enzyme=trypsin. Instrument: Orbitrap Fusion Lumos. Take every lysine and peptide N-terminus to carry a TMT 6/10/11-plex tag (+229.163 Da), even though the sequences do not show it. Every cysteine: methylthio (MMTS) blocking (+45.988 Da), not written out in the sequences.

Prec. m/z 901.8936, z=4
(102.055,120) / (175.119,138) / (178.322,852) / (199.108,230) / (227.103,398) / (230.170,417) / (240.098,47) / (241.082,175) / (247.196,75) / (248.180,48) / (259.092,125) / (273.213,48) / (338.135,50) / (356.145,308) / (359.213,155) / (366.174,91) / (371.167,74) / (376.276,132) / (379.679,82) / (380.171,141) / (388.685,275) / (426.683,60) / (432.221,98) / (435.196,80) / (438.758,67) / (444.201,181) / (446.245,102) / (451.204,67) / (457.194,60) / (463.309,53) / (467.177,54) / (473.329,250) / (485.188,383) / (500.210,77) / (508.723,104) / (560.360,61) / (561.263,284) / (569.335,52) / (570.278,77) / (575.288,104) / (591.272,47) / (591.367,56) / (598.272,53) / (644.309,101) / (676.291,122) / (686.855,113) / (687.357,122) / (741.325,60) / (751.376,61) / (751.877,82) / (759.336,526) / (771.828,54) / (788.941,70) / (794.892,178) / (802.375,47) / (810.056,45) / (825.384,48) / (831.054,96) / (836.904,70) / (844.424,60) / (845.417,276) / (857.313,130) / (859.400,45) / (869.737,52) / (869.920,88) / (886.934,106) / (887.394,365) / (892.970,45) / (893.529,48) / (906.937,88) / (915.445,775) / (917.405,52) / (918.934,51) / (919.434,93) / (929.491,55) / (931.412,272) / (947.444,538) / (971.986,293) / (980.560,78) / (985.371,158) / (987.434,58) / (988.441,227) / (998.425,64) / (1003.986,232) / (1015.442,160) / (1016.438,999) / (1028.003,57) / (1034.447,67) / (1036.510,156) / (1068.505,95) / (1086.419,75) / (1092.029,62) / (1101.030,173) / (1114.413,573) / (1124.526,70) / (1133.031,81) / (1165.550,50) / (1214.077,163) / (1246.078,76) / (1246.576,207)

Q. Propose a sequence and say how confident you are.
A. ESES(ph)DQEPEEEIGM(ox)TSEKNPQDEQER
How sure: very high
Close rivals: none

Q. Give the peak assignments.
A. b7-H3PO4 1016.438; y14-CH4SO++ 915.445; b7 1114.413; y14++ 947.444; b5-H3PO4 759.336; cleaved tag 230.170; EP internal 227.103; EPEE internal 485.188; b6-H3PO4 887.394; EPE internal 356.145; y15-CH4SO++ 971.986; y4 561.263; y12++ 845.417; y15++ 1003.986; EP-CO internal 199.108; b18-H3PO4++ 1246.576; y11++ 794.892; EE-H2O internal 241.082; y17-CH4SO++ 1101.030; y19-CH4SO++ 1214.077; y8 1015.442; b6 985.371; y16-CH4SO++ 1036.510; b1 359.213; y1 175.119; b5 857.313; EE internal 259.092; y9++ 13C 687.357; y5 676.291; imm. E 102.055; y9++ 686.855; y13-CH4SO++ 886.934; b3 575.288; b2 446.245; b4-H3PO4 644.309; y3 432.221; y19+++ 831.054; y16++ 1068.505; y13++ 13C 919.434; y10++ 13C 751.877; y17++ 1133.031; y19++ 1246.078; a7 1086.419; y12-NH3++ 836.904; y17-NH3++ 1124.526; y7++ 451.204; y8-NH3 998.425; y10++ 751.376; PEEEI internal 598.272; y13++ 918.934; EPE-H2O internal 338.135

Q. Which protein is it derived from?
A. Isoform 3 of Ankyrin-2 (Ank2, Q8C8R3-3), residues 587 to 612.

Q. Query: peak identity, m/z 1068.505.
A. The signal at m/z 1068.505 corresponds to y16++, namely the last 16 residues (EIGMTSEKNPQDEQER), charge 2+.